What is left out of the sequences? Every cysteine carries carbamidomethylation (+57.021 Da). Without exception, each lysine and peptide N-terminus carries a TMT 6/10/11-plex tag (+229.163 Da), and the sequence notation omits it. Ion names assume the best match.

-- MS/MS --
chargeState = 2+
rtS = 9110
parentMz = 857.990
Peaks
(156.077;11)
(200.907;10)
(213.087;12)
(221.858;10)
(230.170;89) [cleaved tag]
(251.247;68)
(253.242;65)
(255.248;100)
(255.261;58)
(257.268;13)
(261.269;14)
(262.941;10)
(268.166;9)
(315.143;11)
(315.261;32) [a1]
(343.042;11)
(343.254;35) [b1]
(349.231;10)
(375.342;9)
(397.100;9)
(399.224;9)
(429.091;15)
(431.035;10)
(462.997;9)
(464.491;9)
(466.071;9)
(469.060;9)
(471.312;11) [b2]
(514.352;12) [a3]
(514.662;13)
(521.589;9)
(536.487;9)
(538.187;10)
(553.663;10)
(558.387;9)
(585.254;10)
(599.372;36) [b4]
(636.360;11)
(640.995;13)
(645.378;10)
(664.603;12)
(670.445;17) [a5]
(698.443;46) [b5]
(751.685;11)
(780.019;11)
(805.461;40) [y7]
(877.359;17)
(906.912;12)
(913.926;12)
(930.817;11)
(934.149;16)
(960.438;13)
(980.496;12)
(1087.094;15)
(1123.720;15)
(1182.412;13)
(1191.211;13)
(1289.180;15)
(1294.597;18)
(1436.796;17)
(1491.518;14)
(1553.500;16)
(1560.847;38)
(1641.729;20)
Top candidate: LQAGVPDTIATLMR (90%)
Modifications: only the fixed ones | Molecular formula: C72[13C]4H132N19[15N]O22S | Calculated mass: 1713.9650 Da | Intensity explained: 26% | Bonds covered: 5 of 13 | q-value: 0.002 | From protein: Phospholipid-transporting ATPase (A0A3Q2GEP9) | Residues: 521-534 | Protein's organism: Cyprinodon variegatus

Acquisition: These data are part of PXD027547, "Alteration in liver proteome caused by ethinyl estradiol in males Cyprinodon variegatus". This one is from Cyprinodon variegatus. Experimental condition: run type: fraction series; material: liver; sex: male; TMT mix: 5 ethinyl estradiol 100 ng/L pools and 5 solvent control (DMSO) pools; time: 7 days exposure. Digest: trypsin. Run on LTQ Orbitrap Elite.